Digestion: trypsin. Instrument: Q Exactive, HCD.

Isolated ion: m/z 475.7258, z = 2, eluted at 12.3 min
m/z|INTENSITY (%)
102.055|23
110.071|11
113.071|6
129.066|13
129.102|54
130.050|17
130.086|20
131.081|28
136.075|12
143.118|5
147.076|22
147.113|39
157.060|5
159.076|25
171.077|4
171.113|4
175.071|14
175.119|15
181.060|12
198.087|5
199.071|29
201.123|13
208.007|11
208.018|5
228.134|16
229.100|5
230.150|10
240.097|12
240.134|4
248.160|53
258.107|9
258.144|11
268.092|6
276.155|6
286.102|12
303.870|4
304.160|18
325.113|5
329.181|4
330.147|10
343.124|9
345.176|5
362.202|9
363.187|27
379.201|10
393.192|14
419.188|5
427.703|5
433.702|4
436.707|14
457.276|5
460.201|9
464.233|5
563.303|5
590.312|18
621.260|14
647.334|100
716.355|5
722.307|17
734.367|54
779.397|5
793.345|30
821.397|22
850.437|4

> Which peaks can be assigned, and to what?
{"147.11": "y1 +K", "276.16": "y2 +E", "363.19": "y3 +S", "590.31": "y5 +LN", "647.33": "y6 +G", "734.37": "y7 +S", "821.40": "y8 +S", "130.05": "b1 +(+42.01)-S", "129.10": "y1-H2O", "130.09": "y1-NH3", "258.14": "y2-H2O", "345.18": "y3-H2O", "460.20": "y4-NH3", "716.36": "y7-H2O", "199.07": "b2-H2O", "286.10": "b3-H2O", "343.12": "b4-H2O", "102.06": "a1", "143.12": "int(GL-CO)", "147.08": "int(SS-CO)", "157.06": "int(SS-H2O)", "171.11": "int(GL)", "175.07": "int(SS)", "228.13": "int(LN)"}

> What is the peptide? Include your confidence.
(+42.01)-SSSGLNSEK [99%]